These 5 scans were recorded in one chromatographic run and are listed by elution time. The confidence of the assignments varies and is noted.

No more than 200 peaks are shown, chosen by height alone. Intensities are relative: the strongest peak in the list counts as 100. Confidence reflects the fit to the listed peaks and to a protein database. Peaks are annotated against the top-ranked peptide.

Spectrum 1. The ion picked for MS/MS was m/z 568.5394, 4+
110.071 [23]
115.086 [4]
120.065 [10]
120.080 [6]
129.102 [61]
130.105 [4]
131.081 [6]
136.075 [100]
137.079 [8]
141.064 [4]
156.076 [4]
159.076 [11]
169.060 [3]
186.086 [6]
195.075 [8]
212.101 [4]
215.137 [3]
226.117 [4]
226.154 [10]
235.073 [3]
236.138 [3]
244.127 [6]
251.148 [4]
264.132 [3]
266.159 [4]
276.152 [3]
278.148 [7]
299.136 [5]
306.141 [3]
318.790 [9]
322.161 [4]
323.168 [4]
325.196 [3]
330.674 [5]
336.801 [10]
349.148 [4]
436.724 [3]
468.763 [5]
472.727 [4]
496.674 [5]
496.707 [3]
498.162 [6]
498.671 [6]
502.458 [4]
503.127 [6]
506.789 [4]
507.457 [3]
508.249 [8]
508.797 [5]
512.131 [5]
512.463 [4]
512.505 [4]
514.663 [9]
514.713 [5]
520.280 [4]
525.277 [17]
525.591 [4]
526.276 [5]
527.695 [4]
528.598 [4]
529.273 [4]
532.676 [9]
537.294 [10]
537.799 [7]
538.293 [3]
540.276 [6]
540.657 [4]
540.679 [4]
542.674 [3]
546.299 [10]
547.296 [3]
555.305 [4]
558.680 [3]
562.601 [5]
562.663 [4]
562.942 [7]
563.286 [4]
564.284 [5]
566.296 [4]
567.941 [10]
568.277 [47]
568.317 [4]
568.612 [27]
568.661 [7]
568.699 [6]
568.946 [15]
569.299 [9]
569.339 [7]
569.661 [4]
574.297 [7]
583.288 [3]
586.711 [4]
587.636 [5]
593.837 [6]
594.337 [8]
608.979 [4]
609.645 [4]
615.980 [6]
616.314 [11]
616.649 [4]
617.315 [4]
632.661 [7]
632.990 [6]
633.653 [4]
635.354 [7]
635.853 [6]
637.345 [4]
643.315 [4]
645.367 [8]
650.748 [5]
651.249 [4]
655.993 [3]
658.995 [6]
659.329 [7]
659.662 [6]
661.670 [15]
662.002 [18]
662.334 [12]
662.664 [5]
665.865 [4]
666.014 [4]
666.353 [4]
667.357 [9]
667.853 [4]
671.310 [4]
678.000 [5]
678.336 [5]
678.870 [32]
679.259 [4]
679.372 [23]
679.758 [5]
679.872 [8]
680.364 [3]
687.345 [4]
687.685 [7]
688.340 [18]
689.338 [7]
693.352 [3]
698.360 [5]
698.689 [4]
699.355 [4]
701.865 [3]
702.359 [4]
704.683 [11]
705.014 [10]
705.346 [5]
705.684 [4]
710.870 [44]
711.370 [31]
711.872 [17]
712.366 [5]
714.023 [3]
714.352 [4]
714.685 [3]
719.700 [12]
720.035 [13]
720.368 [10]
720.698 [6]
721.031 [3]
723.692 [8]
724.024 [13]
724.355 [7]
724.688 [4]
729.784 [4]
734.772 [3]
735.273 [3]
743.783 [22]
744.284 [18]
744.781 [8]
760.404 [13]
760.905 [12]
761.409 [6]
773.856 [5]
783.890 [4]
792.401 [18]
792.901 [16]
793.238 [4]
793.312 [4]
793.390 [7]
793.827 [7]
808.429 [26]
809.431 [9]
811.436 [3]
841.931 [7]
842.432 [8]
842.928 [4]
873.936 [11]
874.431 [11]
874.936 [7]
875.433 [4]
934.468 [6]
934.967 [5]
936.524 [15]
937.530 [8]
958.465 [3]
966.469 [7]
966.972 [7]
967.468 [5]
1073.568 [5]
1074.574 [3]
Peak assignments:
y2 +KE 276.152
y4 +NR 546.299
y5 +V 645.367
y6 +Y 808.429
y7 +K 936.524
y7^2+ 468.763
y8^2+ +H 537.294
y9^2+ +L 593.837
y10^2+ +M(ox) 667.357
y11^2+ +S 710.870
y12^2+ +Y 792.401
y12^3+ 528.598
y13^2+ +Y 873.936
y15^2+ +GQ 966.469
y16^3+ +K 687.345
y17^3+ +P 719.700
b2 +NP 212.101
b5 +KGQ 525.277
b6 +Y 688.340
y4-17 529.273
y10-64^2+ 635.354
y11-64^2+ 678.870
y11-18^2+ 701.865
y11-17^2+ 702.359
y12-64^2+ 760.404
y12-17^2+ 783.890
y13-64^2+ 841.931
y15-64^2+ 934.468
b2-17 195.075
b3-17 323.168
b5-17 508.249
b6-17 671.310
prec-17^4+ 564.284
int GQ 186.086
int PK 226.154
int SM(ox) 235.073
int LH 251.148
int HK 266.159
int GQY 349.148
int M(ox)LHK 526.276
int PKGQY 574.297
imm. H 110.071
imm. Y 136.075
imm. Y 13C 137.079
y8^2+ 13C 537.799
y9^2+ 13C 594.337
y10-64^2+ 13C 635.853
y10^2+ 13C 667.853
y11-64^2+ 13C 679.372
y11-64^2+ 13C2 679.872
y16^3+ 13C 687.685
b6 13C 689.338
y11^2+ 13C 711.370
y11^2+ 13C2 711.872
y17^3+ 13C 720.035
y17^3+ 13C2 720.368
y17^3+ 13C3 720.698
y12-64^2+ 13C 760.905
y12-64^2+ 13C2 761.409
y12^2+ 13C 792.901
y6 13C 809.431
y13-64^2+ 13C 842.432
y13-64^2+ 13C2 842.928
y13^2+ 13C 874.431
y13^2+ 13C2 874.936
y13^2+ 13C3 875.433
y15-64^2+ 13C 934.967
y7 13C 937.530
y15^2+ 13C 966.972
y15^2+ 13C2 967.468
Peptide matches:
#1 NPKGQYYSM(ox)LHKYVNRKE (99%)
Chemical formula: C101H155N29O29S
Calculated monoisotopic mass: 2270.1266 Da
Precursor neutral mass: 2270.128 Da

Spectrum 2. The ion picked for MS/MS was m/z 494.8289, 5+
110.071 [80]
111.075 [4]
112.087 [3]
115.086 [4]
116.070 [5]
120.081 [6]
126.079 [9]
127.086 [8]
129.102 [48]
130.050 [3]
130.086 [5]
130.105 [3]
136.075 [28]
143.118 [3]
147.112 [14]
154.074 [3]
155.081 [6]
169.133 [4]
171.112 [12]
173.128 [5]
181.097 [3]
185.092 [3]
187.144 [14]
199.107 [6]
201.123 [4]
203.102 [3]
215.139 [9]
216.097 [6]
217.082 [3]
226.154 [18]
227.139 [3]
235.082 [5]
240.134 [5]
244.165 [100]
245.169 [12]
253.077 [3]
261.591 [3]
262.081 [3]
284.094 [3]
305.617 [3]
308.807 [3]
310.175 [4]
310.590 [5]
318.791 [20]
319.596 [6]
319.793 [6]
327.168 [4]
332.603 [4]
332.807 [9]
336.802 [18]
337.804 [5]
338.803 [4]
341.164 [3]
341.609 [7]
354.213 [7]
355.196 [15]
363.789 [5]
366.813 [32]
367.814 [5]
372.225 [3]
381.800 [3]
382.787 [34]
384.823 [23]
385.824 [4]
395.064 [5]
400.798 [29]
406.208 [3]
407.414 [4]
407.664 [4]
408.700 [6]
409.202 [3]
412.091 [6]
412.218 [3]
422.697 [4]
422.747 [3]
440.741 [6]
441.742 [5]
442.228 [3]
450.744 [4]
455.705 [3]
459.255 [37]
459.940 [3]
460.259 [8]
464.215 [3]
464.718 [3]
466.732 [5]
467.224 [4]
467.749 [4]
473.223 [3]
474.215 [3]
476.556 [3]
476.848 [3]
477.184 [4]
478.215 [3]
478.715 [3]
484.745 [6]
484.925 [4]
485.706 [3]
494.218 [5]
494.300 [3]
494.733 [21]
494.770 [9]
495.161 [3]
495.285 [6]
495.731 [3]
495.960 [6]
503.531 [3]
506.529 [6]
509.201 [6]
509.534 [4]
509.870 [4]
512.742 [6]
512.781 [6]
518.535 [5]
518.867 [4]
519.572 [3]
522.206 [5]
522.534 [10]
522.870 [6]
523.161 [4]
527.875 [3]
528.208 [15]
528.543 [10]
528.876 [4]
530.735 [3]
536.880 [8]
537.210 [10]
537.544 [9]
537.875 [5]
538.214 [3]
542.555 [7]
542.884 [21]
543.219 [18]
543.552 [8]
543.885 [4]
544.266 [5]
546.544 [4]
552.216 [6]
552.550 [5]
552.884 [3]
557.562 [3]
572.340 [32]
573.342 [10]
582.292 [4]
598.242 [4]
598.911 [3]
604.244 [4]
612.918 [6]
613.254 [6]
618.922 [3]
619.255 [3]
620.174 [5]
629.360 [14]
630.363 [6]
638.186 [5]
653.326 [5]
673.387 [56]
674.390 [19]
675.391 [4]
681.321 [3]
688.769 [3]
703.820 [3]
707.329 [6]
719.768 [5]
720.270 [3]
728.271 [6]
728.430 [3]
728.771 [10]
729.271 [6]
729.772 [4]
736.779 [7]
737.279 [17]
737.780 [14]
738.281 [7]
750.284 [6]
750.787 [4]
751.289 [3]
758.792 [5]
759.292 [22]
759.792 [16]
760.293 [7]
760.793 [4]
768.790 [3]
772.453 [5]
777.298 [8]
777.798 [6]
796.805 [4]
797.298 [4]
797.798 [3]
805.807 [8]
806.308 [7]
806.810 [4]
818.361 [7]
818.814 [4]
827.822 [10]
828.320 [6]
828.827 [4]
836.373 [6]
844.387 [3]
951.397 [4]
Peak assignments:
y1 +K 147.112
y2 +P 244.165
y7 844.387
y7^2+ 422.697
b4 459.255
b8^2+ 473.223
y1-18 129.102
y1-17 130.086
y2-18 226.154
y2-17 227.139
b4-17 442.228
b8-18^2+ 464.215
y1-18 13C 130.105
y2 13C 245.169
b4 13C 460.259
b8-18^2+ 13C 464.718
Peptide matches:
#1 KTQTEMEPQPETEPEMEPNPK (60%)
Precursor neutral mass: 2469.108 Da

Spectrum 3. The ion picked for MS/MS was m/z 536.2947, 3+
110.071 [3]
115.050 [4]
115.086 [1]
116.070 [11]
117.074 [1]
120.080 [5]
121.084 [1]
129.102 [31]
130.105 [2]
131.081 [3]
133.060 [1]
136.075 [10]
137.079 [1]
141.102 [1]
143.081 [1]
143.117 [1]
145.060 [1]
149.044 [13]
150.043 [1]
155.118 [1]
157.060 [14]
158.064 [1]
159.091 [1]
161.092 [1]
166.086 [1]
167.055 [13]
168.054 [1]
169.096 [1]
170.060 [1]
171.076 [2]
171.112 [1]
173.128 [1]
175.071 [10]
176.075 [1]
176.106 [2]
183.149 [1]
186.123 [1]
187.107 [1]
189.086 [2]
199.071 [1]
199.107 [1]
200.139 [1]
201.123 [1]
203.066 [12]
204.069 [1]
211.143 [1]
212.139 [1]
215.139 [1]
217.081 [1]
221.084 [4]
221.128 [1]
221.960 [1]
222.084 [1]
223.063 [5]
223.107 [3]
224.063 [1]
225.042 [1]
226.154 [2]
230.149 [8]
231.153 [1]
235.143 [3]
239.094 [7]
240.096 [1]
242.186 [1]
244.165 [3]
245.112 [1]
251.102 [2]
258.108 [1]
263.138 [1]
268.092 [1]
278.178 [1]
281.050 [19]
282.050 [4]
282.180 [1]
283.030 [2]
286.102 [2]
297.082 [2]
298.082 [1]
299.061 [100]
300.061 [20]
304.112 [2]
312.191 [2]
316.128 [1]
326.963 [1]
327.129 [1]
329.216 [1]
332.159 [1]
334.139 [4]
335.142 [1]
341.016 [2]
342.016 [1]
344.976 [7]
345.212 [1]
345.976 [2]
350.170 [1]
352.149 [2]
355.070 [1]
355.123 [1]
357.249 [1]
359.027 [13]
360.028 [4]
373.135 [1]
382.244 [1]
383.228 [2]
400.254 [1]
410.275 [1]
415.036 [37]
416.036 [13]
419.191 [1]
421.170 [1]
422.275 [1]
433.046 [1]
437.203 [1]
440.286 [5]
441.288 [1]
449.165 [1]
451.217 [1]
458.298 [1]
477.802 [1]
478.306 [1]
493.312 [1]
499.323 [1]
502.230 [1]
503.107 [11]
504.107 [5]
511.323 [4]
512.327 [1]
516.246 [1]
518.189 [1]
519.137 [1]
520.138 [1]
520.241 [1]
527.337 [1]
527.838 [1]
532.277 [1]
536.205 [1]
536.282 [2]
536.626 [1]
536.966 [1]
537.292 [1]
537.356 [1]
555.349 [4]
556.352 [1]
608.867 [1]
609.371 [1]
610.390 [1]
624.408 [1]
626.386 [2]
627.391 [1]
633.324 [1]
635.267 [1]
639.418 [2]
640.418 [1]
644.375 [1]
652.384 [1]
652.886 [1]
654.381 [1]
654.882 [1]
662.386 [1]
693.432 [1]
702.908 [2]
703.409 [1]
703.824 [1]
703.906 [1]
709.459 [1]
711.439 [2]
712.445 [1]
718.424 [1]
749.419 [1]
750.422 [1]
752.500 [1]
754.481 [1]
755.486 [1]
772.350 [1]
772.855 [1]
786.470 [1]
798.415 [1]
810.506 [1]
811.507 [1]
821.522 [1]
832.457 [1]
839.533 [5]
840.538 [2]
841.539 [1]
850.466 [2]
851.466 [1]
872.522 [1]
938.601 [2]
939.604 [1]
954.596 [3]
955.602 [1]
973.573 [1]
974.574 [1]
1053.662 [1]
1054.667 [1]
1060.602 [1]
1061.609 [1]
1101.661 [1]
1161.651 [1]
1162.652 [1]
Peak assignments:
y1 +P 116.070
y2 +K 244.165
y3 +T 345.212
y4 +L 458.298
y5 +P 555.349
y5^2+ 278.178
y6 +A 626.386
y7 +K 754.481
y9 +SL 954.596
y9^2+ 477.802
y10 +V 1053.662
y10^2+ 527.337
y11^2+ +Y 608.867
y12^2+ +S 652.384
y13^2+ +T 702.908
b2 +SD 203.066
b3 +T 304.112
y2-18 226.154
y4-18 440.286
b3-18 286.102
b4-18 373.135
b6-18 635.267
a2 175.071
imm. Y 136.075
y1 13C 117.074
imm. Y 13C 137.079
a2 13C 176.075
b2 13C 204.069
y4-18 13C 441.288
y9^2+ 13C 478.306
y10^2+ 13C 527.838
y5 13C 556.352
y11^2+ 13C 609.371
y6 13C 627.391
y12^2+ 13C 652.886
y13^2+ 13C 703.409
y13^2+ 13C2 703.906
y7 13C 755.486
y9 13C 955.602
y10 13C 1054.667
Peptide matches:
#1 SDTSYVSLKAPLTKP (99%)
Chemical formula: C72H119N17O24
Calculated monoisotopic mass: 1605.8614 Da
Precursor neutral mass: 1605.862 Da

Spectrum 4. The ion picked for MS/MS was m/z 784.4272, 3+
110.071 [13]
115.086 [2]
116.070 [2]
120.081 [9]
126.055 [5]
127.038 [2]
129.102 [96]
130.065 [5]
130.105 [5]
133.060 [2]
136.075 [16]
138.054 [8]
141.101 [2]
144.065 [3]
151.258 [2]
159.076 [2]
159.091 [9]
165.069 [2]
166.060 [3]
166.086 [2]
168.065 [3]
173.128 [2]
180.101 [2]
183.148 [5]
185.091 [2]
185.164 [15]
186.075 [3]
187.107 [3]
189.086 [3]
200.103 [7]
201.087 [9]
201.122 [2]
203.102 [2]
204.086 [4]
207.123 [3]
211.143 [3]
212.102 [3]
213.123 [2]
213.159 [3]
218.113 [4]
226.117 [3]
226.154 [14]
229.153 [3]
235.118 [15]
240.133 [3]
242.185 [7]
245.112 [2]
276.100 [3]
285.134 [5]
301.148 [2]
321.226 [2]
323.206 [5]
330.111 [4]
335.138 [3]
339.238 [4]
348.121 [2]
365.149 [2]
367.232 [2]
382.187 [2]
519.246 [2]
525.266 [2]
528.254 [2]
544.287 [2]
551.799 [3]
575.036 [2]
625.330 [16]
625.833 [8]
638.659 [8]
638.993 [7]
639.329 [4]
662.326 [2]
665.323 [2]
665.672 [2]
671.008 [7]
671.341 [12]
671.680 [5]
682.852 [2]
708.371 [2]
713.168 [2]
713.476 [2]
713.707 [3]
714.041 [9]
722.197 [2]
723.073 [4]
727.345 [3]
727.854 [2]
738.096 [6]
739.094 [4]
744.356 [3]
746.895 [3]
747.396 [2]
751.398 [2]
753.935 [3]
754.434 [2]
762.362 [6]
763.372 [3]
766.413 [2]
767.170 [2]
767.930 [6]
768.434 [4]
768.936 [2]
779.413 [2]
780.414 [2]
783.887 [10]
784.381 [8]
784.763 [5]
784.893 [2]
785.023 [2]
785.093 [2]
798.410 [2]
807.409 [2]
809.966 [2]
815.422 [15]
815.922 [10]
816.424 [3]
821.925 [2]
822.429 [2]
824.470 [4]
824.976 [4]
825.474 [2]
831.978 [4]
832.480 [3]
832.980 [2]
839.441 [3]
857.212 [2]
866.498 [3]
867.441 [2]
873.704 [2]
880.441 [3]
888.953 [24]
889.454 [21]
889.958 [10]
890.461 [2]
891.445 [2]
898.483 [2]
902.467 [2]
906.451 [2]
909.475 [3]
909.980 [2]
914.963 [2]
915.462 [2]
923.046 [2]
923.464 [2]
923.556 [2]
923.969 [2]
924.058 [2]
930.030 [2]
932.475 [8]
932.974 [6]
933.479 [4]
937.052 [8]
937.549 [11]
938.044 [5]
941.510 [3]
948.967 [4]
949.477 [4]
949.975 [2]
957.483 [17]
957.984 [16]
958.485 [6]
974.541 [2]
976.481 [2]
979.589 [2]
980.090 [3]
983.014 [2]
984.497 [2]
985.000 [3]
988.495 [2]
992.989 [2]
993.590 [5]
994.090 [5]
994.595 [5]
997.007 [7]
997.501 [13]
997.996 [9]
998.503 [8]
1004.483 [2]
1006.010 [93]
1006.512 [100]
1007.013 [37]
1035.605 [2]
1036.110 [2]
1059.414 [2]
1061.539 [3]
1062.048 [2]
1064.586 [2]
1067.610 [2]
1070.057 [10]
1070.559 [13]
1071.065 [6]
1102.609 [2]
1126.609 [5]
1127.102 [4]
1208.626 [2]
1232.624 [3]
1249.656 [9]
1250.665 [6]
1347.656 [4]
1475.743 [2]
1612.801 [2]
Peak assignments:
y1 +F 166.086
y6 779.413
y9 +WQR 1249.656
y9^2+ 625.330
y11^2+ +KD 746.895
y12^2+ +H 815.422
y13^2+ +F 888.953
y14^2+ +H 957.483
y15^2+ +P 1006.010
y15^3+ 671.008
y16^2+ +K 1070.057
y16^3+ 713.707
y17^2+ +L 1126.609
y17^3+ 751.398
b2 +VL 213.159
b9 1102.609
y9-17 1232.624
y10-17 1347.656
y11-17 1475.743
y12-17 1612.801
y13-17^2+ 880.441
y14-17^2+ 948.967
y15-18^2+ 997.007
y15-17^2+ 997.501
y16-17^2+ 1061.539
b4-17^2+ 211.143
b15-17^2+ 941.510
a2 185.164
int PH-28 207.123
int KP 226.154
int PH 235.118
int LK 242.185
int HF 285.134
int LKP 339.238
int PHF 382.187
int PHFH 519.246
int FHKD 528.254
int PHFHKD 762.362
imm. H 110.071
imm. F 120.081
imm. W 159.091
y9^2+ 13C 625.833
y15^3+ 13C 671.341
y15^3+ 13C2 671.680
y11^2+ 13C 747.396
int PHFHKD 13C 763.372
y12^2+ 13C 815.922
y12^2+ 13C2 816.424
y13^2+ 13C 889.454
y13^2+ 13C2 889.958
y13^2+ 13C3 890.461
y14-17^2+ 13C 949.477
y14-17^2+ 13C2 949.975
y14^2+ 13C 957.984
y14^2+ 13C2 958.485
y15-17^2+ 13C 997.996
y15-17^2+ 13C2 998.503
y15^2+ 13C 1006.512
y15^2+ 13C2 1007.013
y16-17^2+ 13C 1062.048
y16^2+ 13C 1070.559
y16^2+ 13C2 1071.065
y17^2+ 13C 1127.102
y9 13C 1250.665
Peptide matches:
#1 VLKPHFHKDWQRRVATWF (99%)
Chemical formula: C113H163N33O23
Calculated monoisotopic mass: 2350.2600 Da
Precursor neutral mass: 2350.260 Da

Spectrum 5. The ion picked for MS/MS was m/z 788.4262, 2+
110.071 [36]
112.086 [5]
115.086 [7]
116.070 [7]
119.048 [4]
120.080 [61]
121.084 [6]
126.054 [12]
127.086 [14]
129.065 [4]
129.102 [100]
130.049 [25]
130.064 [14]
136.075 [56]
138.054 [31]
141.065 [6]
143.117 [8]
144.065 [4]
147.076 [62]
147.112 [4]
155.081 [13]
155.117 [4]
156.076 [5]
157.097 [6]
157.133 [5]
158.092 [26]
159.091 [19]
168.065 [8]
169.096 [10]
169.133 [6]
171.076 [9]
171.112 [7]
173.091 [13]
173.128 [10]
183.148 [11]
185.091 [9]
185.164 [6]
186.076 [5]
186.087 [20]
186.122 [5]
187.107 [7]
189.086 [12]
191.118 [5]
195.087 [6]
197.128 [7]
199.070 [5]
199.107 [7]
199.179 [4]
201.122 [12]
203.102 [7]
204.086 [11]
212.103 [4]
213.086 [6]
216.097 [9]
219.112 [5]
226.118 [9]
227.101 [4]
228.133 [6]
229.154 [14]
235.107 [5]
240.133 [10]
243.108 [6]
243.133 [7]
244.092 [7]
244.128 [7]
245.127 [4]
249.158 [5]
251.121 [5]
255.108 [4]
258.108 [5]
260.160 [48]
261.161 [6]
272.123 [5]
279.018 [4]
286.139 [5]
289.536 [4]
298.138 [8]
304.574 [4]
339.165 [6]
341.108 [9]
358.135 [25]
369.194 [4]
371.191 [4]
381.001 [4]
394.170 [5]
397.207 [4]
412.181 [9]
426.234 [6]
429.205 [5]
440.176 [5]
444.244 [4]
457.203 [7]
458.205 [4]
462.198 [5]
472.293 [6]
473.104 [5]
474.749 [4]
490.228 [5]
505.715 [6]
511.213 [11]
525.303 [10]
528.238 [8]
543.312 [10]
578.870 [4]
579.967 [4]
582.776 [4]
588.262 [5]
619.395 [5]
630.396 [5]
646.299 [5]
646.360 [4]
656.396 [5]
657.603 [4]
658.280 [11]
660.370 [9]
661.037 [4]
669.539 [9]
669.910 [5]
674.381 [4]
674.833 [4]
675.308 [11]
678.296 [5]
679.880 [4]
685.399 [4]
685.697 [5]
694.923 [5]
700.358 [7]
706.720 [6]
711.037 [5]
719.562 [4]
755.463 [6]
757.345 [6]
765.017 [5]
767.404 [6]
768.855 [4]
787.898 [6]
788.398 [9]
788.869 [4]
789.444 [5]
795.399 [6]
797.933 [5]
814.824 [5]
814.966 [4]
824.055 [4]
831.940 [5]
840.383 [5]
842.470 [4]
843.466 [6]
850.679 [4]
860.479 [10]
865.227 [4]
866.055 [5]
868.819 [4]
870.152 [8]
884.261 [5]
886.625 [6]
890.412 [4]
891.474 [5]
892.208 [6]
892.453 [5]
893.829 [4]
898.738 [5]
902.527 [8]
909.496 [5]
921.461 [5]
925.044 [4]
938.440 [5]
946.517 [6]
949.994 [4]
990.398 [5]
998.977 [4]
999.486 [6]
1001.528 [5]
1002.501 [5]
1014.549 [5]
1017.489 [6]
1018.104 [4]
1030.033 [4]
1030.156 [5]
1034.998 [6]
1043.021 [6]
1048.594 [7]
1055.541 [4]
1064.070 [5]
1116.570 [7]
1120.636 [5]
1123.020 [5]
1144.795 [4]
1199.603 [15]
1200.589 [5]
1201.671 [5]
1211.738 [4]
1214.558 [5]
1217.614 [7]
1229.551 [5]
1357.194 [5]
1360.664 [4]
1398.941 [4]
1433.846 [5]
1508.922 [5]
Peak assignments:
y1 +Q 147.076
y2 +L 260.160
y9 1048.594
b2 +NA 186.087
b3 +G 243.108
b4 +D 358.135
b5 +V 457.203
b6 +A 528.238
b7 +F 675.308
b10 +VKD 1017.489
b11 +V 1116.570
b12 +T 1217.614
y1-18 129.065
y1-17 130.049
y2-17 243.133
y11-17 1201.671
b4-17 341.108
b5-17 440.176
b6-17 511.213
b7-17 658.280
b8-17 757.345
b12-18 1199.603
b12-17 1200.589
a2 158.092
a5 429.205
int AGD 244.092
int GDV 272.123
int DVA 286.139
int KDVT 444.244
imm. F 120.080
imm. F 13C 121.084
y2 13C 261.161
b5 13C 458.205
Peptide matches:
#1 NAGDVAFVKDVTVLQ (99%)
Chemical formula: C70H114N18O23
Calculated monoisotopic mass: 1574.8304 Da
Precursor neutral mass: 1574.838 Da

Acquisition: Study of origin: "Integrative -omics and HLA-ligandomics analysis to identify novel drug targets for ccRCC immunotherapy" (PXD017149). The biological material was derived from Homo sapiens. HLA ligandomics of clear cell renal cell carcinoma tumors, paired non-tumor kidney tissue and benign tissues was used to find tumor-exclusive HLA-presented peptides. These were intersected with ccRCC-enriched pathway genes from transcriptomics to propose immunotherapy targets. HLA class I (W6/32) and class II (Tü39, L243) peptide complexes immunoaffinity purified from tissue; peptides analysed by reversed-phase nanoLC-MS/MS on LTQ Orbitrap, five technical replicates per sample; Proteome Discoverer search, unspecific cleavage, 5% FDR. Sample details: material: tumor tissue; clinical group: clear cell renal cell carcinoma; extract: HLA class II peptides (Tü39 and L243 immunoprecipitation). No digest: the peptides were measured without adding a protease. Spectra from LTQ Orbitrap, fragmentation method HCD.